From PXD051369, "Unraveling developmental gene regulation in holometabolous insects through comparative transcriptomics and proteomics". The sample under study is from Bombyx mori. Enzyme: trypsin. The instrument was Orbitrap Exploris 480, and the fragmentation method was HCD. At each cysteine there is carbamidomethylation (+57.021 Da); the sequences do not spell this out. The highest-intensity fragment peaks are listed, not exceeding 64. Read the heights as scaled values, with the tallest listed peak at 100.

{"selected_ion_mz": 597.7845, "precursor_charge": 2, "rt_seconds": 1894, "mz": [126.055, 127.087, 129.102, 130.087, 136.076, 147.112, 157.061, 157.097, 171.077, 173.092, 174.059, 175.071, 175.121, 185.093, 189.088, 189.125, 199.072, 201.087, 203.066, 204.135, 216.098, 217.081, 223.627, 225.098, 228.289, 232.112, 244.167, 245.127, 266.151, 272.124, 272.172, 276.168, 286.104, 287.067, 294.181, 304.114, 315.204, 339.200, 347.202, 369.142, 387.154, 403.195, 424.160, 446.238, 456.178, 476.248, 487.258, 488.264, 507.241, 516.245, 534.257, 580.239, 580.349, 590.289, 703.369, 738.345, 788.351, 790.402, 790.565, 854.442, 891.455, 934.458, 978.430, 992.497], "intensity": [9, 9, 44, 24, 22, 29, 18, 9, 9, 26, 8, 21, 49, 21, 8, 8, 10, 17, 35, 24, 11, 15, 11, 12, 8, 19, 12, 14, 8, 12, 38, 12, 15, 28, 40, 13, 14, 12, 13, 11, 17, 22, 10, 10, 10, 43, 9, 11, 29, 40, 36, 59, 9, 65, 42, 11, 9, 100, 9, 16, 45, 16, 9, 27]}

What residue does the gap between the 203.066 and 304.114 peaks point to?
Measured gap 101.048 versus residue mass 101.048: a match to threonine (T).

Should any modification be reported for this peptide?
Negative.

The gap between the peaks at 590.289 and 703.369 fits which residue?
The residue matching the gap of 113.080 is leucine or isoleucine (L/I), residue mass 113.084.

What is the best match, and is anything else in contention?
1. SDTTSINEATR - 0.99

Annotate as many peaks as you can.
175.071 a2+; 175.121 y1+; 203.066 b2+; 276.168 y2+; 286.104 b3-H2O+; 304.114 b3+; 347.202 y3+; 387.154 b4-H2O+; 446.238 y8++; 476.248 y4+; 590.289 y5+; 703.369 y6+; 790.402 y7+; 891.455 y8+; 992.497 y9+

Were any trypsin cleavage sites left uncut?
None were missed.

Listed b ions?
b2 and b3.

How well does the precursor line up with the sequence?
From the calculated m/z, 597.7835, an error of +1.7 ppm follows.

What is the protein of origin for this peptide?
RB1-inducible coiled-coil protein 1 (A0A8R1WLV0), residues 941 to 951; the same sequence is also encoded elsewhere (other genes: 1).